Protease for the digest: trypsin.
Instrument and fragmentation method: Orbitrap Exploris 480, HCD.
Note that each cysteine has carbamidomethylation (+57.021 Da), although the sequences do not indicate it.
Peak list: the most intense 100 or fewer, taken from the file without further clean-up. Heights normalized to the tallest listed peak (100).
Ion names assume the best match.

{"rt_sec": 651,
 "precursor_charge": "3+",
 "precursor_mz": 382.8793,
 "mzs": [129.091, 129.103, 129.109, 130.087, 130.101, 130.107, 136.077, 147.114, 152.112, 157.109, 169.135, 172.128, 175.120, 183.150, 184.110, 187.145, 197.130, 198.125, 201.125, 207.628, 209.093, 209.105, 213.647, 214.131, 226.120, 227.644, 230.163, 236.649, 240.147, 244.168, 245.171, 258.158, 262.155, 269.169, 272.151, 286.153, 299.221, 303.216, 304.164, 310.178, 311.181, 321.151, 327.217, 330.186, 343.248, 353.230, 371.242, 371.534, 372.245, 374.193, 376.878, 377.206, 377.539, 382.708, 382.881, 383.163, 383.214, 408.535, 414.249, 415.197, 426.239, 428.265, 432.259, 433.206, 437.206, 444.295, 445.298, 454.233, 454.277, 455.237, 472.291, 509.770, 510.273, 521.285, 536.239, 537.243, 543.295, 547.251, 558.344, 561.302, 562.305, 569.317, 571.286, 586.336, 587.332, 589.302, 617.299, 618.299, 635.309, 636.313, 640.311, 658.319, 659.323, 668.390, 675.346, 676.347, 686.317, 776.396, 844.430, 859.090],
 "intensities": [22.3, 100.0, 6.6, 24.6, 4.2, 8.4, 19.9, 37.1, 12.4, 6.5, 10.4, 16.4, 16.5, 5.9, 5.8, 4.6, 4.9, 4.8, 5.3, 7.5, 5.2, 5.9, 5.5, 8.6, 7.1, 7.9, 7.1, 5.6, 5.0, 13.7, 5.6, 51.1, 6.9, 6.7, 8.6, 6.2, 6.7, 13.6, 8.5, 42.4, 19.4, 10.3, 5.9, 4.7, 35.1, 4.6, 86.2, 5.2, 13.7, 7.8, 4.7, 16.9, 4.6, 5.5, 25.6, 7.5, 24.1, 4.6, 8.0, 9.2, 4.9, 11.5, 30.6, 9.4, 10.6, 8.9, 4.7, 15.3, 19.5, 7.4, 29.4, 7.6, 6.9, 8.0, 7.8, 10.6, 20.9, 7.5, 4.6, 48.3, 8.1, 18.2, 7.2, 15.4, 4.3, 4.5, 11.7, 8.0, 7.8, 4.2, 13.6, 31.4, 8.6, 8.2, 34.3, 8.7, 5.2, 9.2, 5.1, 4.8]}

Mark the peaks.
m/z 147.11: y_1 +K
m/z 303.22: y_2 +R
m/z 152.11: y_2++
m/z 432.26: y_3 +E
m/z 561.30: y_4 +E
m/z 675.35: y_5 +N
m/z 776.40: y_6 +T
m/z 258.16: b_2 +RT
m/z 371.24: b_3 +L
m/z 472.29: b_4 +T
m/z 236.65: b_4++
m/z 586.34: b_5 +N
m/z 129.10: y_1-H2O
m/z 130.09: y_1-NH3
m/z 414.25: y_3-H2O
m/z 207.63: y_3-H2O++
m/z 543.30: y_4-H2O
m/z 272.15: y_4-H2O++
m/z 658.32: y_5-NH3
m/z 240.15: b_2-H2O
m/z 353.23: b_3-H2O
m/z 454.28: b_4-H2O
m/z 227.64: b_4-H2O++
m/z 230.16: a_2
m/z 343.25: a_3
m/z 444.30: a_4
m/z 558.34: a_5
m/z 376.88: parent-H2O+++
m/z 377.21: parent-NH3+++
m/z 382.88: parent+++
m/z 286.15: internal ER
m/z 415.20: internal EER
m/z 372.25: b_3 iso1
m/z 377.54: parent-NH3+++ iso1
m/z 383.21: parent+++ iso1
m/z 445.30: a_4 iso1
m/z 562.31: y_4 iso1
m/z 659.32: y_5-NH3 iso1
m/z 676.35: y_5 iso1

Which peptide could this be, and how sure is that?
  RTLTNEERK (confidence 99%)

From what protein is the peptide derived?
SWI/SNF-related matrix-associated actin-dependent regulator of chromatin subfamily B member 1-A isoform X1 (LOC113503098, A0A7E5WKR5), residues 49 to 57.

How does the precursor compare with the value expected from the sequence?
The computed m/z is 382.8790; the error is therefore +0.7 ppm.

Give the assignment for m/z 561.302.
Assignment for m/z 561.302: y_4, i.e. the last 4 residues (EERK), charge 1+.